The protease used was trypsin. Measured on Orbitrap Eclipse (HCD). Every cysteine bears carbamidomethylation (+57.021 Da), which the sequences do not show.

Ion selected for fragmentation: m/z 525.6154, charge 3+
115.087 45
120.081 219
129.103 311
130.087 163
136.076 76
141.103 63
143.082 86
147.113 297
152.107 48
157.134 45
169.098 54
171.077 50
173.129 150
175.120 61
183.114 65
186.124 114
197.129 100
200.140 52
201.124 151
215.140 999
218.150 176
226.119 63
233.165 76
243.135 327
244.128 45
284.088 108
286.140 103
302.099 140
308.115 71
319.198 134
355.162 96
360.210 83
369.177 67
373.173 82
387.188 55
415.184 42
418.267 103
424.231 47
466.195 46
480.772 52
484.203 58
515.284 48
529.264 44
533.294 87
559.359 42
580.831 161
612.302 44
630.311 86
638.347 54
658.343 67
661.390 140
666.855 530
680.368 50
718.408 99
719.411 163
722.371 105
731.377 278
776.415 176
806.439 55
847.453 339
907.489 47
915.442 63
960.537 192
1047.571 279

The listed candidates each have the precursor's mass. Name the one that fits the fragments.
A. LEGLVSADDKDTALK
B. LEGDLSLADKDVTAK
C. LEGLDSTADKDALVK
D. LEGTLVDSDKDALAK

B, that is, LEGDLSLADKDVTAK. Per candidate, the matched b and y ions number 5 for A, 18 for B, 8 for C and 8 for D.

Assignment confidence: secure, 99%
Explained peaks:
215.140 a_2
666.855 y_13^2+
847.453 y_8
243.135 b_2
129.103 y_1-H2O
147.113 y_1
1047.571 y_10
731.377 y_14^2+
960.537 y_9
218.150 y_2
776.415 y_7
130.087 y_1-NH3
580.831 y_11^2+
201.124 y_2-NH3
661.390 y_6
302.099 int(EGD)
319.198 y_3
284.088 int(EGD-H2O)
722.371 y_14-H2O^2+
418.267 y_4
286.140 int(GDL)
533.294 y_5
373.173 int(GDLS)
658.343 y_13-NH3^2+
387.188 a_4
638.347 y_12^2+
480.772 y_9^2+
200.140 y_2-H2O
515.284 y_5-H2O
424.231 y_8^2+
244.128 int(DK)
415.184 b_4